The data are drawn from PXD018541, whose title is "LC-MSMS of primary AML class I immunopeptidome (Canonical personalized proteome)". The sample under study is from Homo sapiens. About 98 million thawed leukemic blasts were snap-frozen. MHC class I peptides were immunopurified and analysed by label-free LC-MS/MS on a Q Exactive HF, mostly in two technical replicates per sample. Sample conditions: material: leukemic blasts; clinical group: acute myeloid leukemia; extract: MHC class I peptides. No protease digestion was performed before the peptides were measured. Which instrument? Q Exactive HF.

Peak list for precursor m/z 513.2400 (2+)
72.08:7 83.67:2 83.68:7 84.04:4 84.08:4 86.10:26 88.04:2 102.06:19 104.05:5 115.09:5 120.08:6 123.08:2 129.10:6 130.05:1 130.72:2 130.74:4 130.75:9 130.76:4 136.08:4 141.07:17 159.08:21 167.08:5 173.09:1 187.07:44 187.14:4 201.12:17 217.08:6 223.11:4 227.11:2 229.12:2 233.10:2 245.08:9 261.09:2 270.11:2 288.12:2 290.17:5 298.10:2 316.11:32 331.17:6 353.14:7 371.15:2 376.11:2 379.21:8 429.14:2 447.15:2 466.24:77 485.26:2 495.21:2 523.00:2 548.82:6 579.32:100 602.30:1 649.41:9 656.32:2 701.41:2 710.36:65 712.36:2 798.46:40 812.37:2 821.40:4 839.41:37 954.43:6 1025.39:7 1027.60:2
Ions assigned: y2+ = 223.11, y3+ = 379.21, y4+ = 466.24, y5+ = 579.32, y5++ = 290.17, y6+ = 710.36, y7+ = 839.41, y8+ = 954.43, b2+ = 187.07, b3+ = 316.11, b4+ = 447.15, y7-H2O+ = 821.40, b3-H2O+ = 298.10, b4-H2O+ = 429.14, a2+ = 159.08, a3+ = 288.12, int. LS = 201.12, int. DE-CO = 217.08, int. EM-CO = 233.10, int. DE = 245.08, int. EM = 261.09, int. DEM = 376.11, imm. E-H2O = 84.04, imm. L/I = 86.10, imm. D = 88.04, imm. E = 102.06, imm. M = 104.05, imm. F = 120.08
Best candidate: ADEMLSRGF
Confidence in the match: 0.99
Molecular formula: C43H68N12O15S
Monoisotopic mass: 1024.4648 Da
Share of listed intensity explained: 74%
Observed mass: 1024.465 Da
Stretches of unproven order: G8-F9